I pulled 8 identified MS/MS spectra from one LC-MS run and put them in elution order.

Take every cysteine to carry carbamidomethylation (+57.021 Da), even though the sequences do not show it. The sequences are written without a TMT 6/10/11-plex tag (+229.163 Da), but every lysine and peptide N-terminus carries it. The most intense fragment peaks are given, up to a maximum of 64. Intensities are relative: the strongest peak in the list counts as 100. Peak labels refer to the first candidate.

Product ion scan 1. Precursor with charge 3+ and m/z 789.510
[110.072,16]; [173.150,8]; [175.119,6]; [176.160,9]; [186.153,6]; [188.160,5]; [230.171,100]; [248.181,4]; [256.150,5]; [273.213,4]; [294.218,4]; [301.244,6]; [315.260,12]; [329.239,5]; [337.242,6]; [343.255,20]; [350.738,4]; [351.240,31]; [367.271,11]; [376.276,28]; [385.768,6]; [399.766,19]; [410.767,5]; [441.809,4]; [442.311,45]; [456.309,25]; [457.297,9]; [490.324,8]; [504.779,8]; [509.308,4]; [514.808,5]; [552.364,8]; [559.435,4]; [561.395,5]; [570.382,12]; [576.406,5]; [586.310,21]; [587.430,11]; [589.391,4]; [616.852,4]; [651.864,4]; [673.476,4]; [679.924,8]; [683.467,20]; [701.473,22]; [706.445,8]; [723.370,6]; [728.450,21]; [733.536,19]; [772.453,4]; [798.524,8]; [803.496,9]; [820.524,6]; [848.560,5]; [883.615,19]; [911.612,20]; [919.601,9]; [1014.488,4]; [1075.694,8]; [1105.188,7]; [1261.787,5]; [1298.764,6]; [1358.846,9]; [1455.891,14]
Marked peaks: 376.276: y1+ +K; 733.536: y2+ +K; 367.271: y2++; 848.560: y3+ +D; 919.601: y4+ +A; 1075.694: y6+ +GV; 1261.787: y8+ +SV; 1358.846: y9+ +P; 679.924: y9++; 1455.891: y10+ +P; 728.450: y10++; 587.430: b1+ +K; 294.218: b1++; 701.473: b2+ +N; 351.240: b2++; 798.524: b3+ +P; 399.766: b3++; 911.612: b4+ +L; 456.309: b4++; 683.467: b2-H2O+; 559.435: a1+; 673.476: a2+; 883.615: a4+; 230.171: intact tag
Possible peptides: {"KNPLPPSVGVADKK": "firm"}
Molecular formula: C97[13C]16H192N22[15N]4O27 | Monoisotopic mass: 2365.4868 Da | Share of listed intensity explained: 57% | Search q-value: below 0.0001

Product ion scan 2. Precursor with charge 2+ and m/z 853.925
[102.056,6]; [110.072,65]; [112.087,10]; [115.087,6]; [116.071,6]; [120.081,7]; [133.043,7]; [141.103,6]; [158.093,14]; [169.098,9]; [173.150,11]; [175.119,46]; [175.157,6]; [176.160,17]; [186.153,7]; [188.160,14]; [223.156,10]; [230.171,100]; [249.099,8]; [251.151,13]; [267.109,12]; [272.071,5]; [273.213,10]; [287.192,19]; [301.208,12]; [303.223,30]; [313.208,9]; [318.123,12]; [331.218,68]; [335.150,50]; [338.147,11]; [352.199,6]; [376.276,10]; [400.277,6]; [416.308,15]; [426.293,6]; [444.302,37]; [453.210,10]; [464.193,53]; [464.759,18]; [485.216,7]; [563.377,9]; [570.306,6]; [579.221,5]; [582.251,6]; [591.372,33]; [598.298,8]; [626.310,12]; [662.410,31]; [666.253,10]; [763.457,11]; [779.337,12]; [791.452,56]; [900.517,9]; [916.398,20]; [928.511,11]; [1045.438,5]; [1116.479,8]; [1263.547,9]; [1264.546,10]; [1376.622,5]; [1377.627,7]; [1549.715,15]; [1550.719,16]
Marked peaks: 175.119: y1+ +R; 335.150: y2+ +C; 464.193: y3+ +E; 579.221: y4+ +D; 666.253: y5+ +S; 779.337: y6+ +L; 916.398: y7+ +H; 1045.438: y8+ +E; 1116.479: y9+ +A; 1263.547: y10+ +F; 1376.622: y11+ +I; 331.218: b1+ +T; 444.302: b2+ +I; 591.372: b3+ +F; 662.410: b4+ +A; 791.452: b5+ +E; 928.511: b6+ +H; 464.759: b6++; 158.093: y1-NH3+; 318.123: y2-NH3+; 426.293: b2-H2O+; 303.223: a1+; 416.308: a2+; 563.377: a3+; 763.457: a5+; 900.517: a6+; 223.156: int. HL-CO; 249.099: int. EH-H2O; 251.151: int. HL; 267.109: int. EH; 338.147: int. AEH; 453.210: int. HLSD; 485.216: int. FAEH; 102.056: immonium E; 110.072: immonium H; 112.087: immonium R-NH3; 120.081: immonium F; 133.043: immonium C(cam); 230.171: intact tag; 1264.546: y10+ M+1; 1377.627: y11+ M+1
Possible peptides: {"TIFAEHLSDECR": "firm"}
Molecular formula: C70[13C]4H116N19[15N]O24S | Monoisotopic mass: 1705.8297 Da | Share of listed intensity explained: 80% | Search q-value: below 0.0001

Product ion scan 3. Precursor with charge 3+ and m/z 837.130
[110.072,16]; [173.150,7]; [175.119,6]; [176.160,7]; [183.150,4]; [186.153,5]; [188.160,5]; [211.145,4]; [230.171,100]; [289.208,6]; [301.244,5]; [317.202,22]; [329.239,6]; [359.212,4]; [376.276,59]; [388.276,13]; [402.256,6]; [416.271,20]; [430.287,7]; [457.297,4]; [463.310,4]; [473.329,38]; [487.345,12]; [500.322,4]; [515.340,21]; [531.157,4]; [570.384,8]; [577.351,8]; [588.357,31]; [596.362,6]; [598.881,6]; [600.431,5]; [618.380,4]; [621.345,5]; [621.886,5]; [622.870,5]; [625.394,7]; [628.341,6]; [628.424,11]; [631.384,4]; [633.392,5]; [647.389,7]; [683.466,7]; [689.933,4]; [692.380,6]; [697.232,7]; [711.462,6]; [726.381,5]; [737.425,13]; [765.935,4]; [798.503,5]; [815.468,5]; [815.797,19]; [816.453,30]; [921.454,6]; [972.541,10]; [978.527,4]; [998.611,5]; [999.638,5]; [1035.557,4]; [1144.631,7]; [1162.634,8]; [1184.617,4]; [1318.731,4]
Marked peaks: 376.276: y1+ +K; 588.357: y3+ +PD; 816.453: y5+ +PM; 972.541: y7+ +GV; 1184.617: y9+ +PD; 317.202: b1+ +S; 416.271: b2+ +V; 515.340: b3+ +V; 628.424: b4+ +L; 711.462: b5-CH4SO+; 289.208: a1+; 388.276: a2+; 487.345: a3+; 600.431: a4+; 815.797: precursor-CH4SO+++; 110.072: immonium H; 230.171: intact tag
Possible peptides: {"SVVLM[+15.9949]SHLGRPDGVPMPDK": "firm"}
Molecular formula: C104[13C]8H187N27[15N]2O31S2 | Monoisotopic mass: 2508.3598 Da | Share of listed intensity explained: 57% | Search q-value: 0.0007

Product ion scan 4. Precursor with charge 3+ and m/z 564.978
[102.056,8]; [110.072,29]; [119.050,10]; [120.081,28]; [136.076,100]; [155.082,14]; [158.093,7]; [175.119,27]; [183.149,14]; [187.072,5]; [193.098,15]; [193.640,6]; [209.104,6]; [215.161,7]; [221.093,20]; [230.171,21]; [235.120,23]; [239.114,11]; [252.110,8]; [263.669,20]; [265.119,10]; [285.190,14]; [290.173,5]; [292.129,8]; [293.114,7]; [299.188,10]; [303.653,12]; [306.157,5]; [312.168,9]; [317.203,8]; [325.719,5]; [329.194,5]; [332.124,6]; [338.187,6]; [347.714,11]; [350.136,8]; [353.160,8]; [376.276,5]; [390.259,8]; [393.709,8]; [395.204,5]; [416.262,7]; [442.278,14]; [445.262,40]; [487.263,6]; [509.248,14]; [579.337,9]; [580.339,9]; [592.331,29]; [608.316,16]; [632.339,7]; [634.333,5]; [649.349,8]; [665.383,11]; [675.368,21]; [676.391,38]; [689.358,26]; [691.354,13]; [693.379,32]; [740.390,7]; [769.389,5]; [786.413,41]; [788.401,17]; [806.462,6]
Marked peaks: 175.119: y1+ +R; 416.262: y3+ +QI; 632.339: y5+ +SE; 689.358: y6+ +G; 786.413: y7+ +P; 393.709: y7++; 317.203: b1+ +S; 445.262: b2+ +Q; 592.331: b3+ +F; 693.379: b4+ +T; 806.462: b5+ +I; 158.093: y1-NH3+; 769.389: y7-NH3+; 675.368: b4-H2O+; 665.383: a4+; 102.056: immonium E; 120.081: immonium F; 230.171: intact tag
Possible peptides: {"SQFTITPGSEQIR": "firm"}
Molecular formula: C71[13C]4H122N19[15N]O24 | Monoisotopic mass: 1691.9045 Da | Share of listed intensity explained: 36% | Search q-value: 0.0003

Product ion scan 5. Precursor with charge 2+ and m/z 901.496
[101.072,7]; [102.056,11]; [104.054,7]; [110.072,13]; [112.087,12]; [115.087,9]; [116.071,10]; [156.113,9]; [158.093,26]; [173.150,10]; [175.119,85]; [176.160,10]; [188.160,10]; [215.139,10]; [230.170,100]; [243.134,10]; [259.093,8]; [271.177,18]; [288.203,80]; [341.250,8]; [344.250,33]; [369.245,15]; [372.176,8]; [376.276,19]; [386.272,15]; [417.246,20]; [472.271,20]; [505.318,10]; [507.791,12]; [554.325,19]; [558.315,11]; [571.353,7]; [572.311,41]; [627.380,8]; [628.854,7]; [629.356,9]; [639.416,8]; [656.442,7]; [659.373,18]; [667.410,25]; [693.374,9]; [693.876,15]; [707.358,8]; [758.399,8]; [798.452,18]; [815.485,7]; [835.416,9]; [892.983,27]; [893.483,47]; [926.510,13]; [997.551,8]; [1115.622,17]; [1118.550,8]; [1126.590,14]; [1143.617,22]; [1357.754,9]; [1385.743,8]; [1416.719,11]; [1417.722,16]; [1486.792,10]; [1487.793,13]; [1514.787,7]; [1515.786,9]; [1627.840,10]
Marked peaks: 175.119: y1+ +R; 288.203: y2+ +L; 417.246: y3+ +E; 659.373: y5+ +IE; 1118.550: y9+; 1416.719: y12+ +ANL; 386.272: b1+ +R; 571.353: b3+ +AN; 815.485: b5+ +LM; 472.271: b6++ +Q; 507.791: b7++ +A; 1143.617: b8+ +E; 572.311: b8++; 628.854: b9++ +I; 1385.743: b10+ +E; 693.374: b10++; 1514.787: b11+ +E; 158.093: y1-NH3+; 271.177: y2-NH3+; 554.325: b3-NH3+; 667.410: b4-NH3+; 798.452: b5-NH3+; 926.510: b6-NH3+; 997.551: b7-NH3+; 1126.590: b8-NH3+; 1115.622: a8+; 1357.754: a10+; 1486.792: a11+; 892.983: precursor-NH3++; 215.139: int. EI-CO; 243.134: int. EI; 259.093: int. EE; 372.176: int. EIE; 101.072: immonium Q; 102.056: immonium E; 104.054: immonium M; 112.087: immonium R-NH3; 230.170: intact tag; 629.356: b9++ M+1; 693.876: b10++ M+1; 893.483: precursor-NH3++ M+1; 1417.722: y12+ M+1; 1487.793: a11+ M+1; 1515.786: b11+ M+1
Possible peptides: {"RANLMQAEIEELR": "firm"}
Molecular formula: C73[13C]4H133N22[15N]O24S | Monoisotopic mass: 1800.9719 Da | Share of listed intensity explained: 79% | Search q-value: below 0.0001

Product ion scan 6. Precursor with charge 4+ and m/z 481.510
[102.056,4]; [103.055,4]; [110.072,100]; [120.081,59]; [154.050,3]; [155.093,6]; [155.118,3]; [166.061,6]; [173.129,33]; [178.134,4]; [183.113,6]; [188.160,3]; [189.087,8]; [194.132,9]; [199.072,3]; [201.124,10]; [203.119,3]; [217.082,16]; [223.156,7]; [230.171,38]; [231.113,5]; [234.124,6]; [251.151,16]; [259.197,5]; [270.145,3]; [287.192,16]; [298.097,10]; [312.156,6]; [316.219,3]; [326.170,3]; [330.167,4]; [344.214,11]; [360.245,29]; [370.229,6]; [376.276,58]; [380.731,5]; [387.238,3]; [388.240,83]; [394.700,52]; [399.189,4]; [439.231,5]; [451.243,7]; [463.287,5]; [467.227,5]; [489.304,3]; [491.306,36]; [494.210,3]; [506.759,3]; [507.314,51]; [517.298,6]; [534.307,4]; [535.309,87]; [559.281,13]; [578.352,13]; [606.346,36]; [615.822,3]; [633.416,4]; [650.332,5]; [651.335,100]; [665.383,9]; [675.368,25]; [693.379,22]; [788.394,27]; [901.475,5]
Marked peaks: 376.276: y1+ +K; 491.306: y2+ +D; 651.335: y3+ +C; 326.170: y3++; 788.394: y4+ +H; 394.700: y4++; 901.475: y5+ +L; 451.243: y5++; 559.281: y7++ +SE; 615.822: y8++ +L; 287.192: b1+ +G; 388.240: b2+ +T; 535.309: b3+ +F; 606.346: b4+ +A; 693.379: b5+ +S; 506.759: y6-H2O++; 650.332: y9-H2O++; 370.229: b2-H2O+; 517.298: b3-H2O+; 675.368: b5-H2O+; 259.197: a1+; 360.245: a2+; 507.314: a3+; 578.352: a4+; 665.383: a5+; 173.129: int. SL-CO; 183.113: int. SL-H2O; 189.087: int. SE-CO; 199.072: int. SE-H2O; 201.124: int. SL; 217.082: int. SE; 223.156: int. LH-CO; 251.151: int. LH; 298.097: int. HC; 312.156: int. LSE-H2O; 330.167: int. LSE; 467.227: int. SELH; 102.056: immonium E; 110.072: immonium H; 120.081: immonium F; 230.171: intact tag
Possible peptides: {"GTFASLSELHCDK": "firm"}
Molecular formula: C78[13C]8H137N19[15N]2O26S | Monoisotopic mass: 1921.9973 Da | Share of listed intensity explained: 91% | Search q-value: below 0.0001

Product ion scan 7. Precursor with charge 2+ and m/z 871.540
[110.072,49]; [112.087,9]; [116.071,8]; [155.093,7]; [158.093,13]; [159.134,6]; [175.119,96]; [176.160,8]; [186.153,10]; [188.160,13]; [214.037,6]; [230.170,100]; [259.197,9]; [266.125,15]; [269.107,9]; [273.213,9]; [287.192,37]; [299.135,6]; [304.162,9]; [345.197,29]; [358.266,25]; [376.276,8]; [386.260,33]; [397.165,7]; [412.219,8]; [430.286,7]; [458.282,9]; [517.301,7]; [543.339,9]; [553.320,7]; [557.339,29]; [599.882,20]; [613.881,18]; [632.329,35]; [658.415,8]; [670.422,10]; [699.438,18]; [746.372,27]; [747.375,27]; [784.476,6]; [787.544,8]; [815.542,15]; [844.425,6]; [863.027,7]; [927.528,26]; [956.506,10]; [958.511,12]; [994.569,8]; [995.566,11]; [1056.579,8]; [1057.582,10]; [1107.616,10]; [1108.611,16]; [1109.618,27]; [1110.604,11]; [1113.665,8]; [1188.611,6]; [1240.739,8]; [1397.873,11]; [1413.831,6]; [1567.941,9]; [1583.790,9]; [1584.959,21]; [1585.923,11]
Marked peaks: 175.119: y1+ +R; 927.528: y8+; 1397.873: y10+ +IK; 699.438: y10++; 345.197: b1+ +D; 458.282: b2+ +I; 815.542: b3+ +K; 1113.665: b6+ +PSN; 557.339: b6++; 613.881: b7++ +I; 670.422: b8++ +L; 1567.941: b10+ +LD; 784.476: b10++; 158.093: y1-NH3+; 430.286: a2+; 787.544: a3+; 863.027: precursor-NH3++; 299.135: int. PSN; 412.219: int. PSNI; 112.087: immonium R-NH3; 230.170: intact tag
Possible peptides: {"DIKPSNILLDR": "firm"}
Molecular formula: C72[13C]8H138N18[15N]2O22 | Monoisotopic mass: 1741.0504 Da | Share of listed intensity explained: 43% | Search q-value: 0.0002

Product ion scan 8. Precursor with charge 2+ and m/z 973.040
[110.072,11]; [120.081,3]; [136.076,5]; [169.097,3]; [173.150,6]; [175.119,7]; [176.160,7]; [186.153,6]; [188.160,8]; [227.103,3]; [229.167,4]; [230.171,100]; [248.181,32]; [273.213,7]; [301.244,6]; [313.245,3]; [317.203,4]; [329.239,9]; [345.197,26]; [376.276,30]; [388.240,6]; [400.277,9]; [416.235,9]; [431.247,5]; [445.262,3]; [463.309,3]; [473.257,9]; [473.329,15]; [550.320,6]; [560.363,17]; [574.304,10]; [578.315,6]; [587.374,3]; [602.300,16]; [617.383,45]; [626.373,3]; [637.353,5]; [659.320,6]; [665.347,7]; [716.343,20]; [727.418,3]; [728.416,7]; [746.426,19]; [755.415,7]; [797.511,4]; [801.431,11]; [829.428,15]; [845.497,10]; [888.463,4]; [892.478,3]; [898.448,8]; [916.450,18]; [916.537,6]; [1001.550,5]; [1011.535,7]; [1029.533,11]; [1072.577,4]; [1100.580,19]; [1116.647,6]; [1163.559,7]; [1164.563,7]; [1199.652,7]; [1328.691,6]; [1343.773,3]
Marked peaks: 376.276: y1+ +K; 463.309: y2+ +S; 560.363: y3+ +P; 617.383: y4+ +G; 746.426: y5+ +E; 845.497: y6+ +V; 916.537: y7+ +A; 1116.647: y9+ +SL; 1343.773: y12+ +GGL; 345.197: b1+ +D; 416.235: b2+ +A; 473.257: b3+ +G; 602.300: b4+ +E; 659.320: b5+ +G; 716.343: b6+ +G; 829.428: b7+ +L; 1100.580: b10+ +SLA; 1199.652: b11+ +V; 1328.691: b12+ +E; 728.416: y5-H2O+; 550.320: y9-NH3++; 898.448: b8-H2O+; 1011.535: b9-H2O+; 317.203: a1+; 388.240: a2+; 445.262: a3+; 574.304: a4+; 801.431: a7+; 230.171: intact tag
Possible peptides: {"DAGEGGLSLAVEGPSK": "firm"}
Molecular formula: C78[13C]8H143N19[15N]2O29 | Monoisotopic mass: 1944.0570 Da | Share of listed intensity explained: 64% | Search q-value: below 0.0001

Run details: This sample is of Mus musculus origin. Sample details: material: skeletal muscle. Protease: trypsin. Acquired on Q Exactive HF.